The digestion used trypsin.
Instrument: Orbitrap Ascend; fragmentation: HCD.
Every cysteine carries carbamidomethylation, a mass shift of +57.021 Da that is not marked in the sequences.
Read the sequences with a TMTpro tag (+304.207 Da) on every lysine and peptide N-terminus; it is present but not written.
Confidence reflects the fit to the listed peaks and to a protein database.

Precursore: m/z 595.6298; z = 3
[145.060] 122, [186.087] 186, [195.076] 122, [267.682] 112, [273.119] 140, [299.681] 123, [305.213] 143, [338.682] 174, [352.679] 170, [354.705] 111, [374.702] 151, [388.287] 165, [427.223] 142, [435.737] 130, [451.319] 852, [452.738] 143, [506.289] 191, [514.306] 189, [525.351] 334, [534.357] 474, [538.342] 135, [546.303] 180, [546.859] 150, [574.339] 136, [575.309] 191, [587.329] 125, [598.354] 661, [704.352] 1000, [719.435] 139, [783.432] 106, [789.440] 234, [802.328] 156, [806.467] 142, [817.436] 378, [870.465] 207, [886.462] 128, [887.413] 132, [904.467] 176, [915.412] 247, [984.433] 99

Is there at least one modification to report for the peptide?
Yes: phosphorylation on S3 and oxidation on M9.

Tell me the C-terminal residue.
Lysine [K].

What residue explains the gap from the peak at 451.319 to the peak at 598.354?
It works out to 147.035, which fits methionine (M) with oxidation (residue mass 147.035).

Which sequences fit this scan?
* SNS(+79.97)EISGQM(+15.99)K, 0.90
* S(+79.97)NSEISGQM(+15.99)K, 0.05
The site of the modification is ambiguous.

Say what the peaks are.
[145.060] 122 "internal-SG", [186.087] 186 "internal-GQ", [195.076] 122 "?", [267.682] 112 "y2-CH4SO^2+", [273.119] 140 "internal-SGQ", [299.681] 123 "y2^2+", [305.213] 143 "intact tag", [338.682] 174 "?", [352.679] 170 "?", [354.705] 111 "?", [374.702] 151 "?", [388.287] 165 "?", [427.223] 142 "y5-NH3^2+", [435.737] 130 "y5^2+", [451.319] 852 "y1", [452.738] 143 "?", [506.289] 191 "b2", [514.306] 189 "?", [525.351] 334 "?", [534.357] 474 "y2-CH4SO", [538.342] 135 "?", [546.303] 180 "?", [546.859] 150 "?", [574.339] 136 "?", [575.309] 191 "b3-H3PO4", [587.329] 125 "?", [598.354] 661 "y2", [704.352] 1000 "b4-H3PO4", [719.435] 139 "y4-CH4SO", [783.432] 106 "y4", [789.440] 234 "?", [802.328] 156 "b4", [806.467] 142 "y5-CH4SO", [817.436] 378 "b5-H3PO4", [870.465] 207 "y5", [886.462] 128 "?", [887.413] 132 "a5", [904.467] 176 "b6-H3PO4", [915.412] 247 "b5", [984.433] 99 "b6-H2O"

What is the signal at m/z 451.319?
m/z 451.319 is y1: the last residue (K), charge 1+.

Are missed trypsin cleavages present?
No missed sites.